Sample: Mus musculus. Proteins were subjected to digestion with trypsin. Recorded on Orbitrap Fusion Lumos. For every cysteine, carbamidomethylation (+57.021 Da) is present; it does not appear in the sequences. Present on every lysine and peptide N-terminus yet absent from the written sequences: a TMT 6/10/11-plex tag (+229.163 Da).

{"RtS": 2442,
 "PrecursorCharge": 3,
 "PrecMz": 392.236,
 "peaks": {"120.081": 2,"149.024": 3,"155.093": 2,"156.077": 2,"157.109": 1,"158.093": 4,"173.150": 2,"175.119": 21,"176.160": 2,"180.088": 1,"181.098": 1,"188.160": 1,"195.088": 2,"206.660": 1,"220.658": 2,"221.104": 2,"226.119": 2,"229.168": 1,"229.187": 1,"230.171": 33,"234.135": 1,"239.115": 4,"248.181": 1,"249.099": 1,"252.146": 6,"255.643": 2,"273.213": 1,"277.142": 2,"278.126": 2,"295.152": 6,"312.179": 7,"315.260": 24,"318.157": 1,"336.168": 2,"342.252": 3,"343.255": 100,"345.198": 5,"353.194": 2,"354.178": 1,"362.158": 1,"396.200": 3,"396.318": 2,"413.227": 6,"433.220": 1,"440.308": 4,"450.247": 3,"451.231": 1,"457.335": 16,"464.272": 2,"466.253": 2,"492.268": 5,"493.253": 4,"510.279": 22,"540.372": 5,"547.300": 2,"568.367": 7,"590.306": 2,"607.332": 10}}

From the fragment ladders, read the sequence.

Converting the precursor at m/z 392.236 (3+) to neutral mass gives 1173.686 Da.

y series, reading in from the C-terminus, initial value water plus a proton (19.018):
y1 175.119: +156.101 = R
y2 312.179: +137.060 = H
y3 413.227: +101.048 = T
y4 510.279: +97.052 = P
y5 607.332: +97.053 = P
MH+ exceeds the last y ion by 567.36, corresponding to residues left unassigned

With a proton (1.007) as the starting point, the b ladder from the N-terminus reads:
b1 343.255: +342.248 = L/I with the terminal +229.16
b2 440.308: +97.053 = P
b3 568.367: +128.059 = Q

Answer: the peptide is LPQPPTHR, with calculated mass 1173.682 Da. The ladders do not distinguish L from I.

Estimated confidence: 0.99
What each peak is: 175.119 [y1] | 312.179 [y2] | 413.227 [y3] | 510.279 [y4] | 255.643 [y4^2+] | 607.332 [y5] | 343.255 [b1] | 440.308 [b2] | 568.367 [b3] | 157.109 [y1-18] | 158.093 [y1-17] | 295.152 [y2-17] | 396.200 [y3-17] | 492.268 [y4-18] | 493.253 [y4-17] | 590.306 [y5-17] | 315.260 [a1] | 540.372 [a3] | 221.104 [int(TH-18)] | 226.119 [int(PQ)] | 239.115 [int(TH)] | 318.157 [int(PTH-18)] | 336.168 [int(PTH)] | 433.220 [int(PPTH)] | 230.171 [whole tag]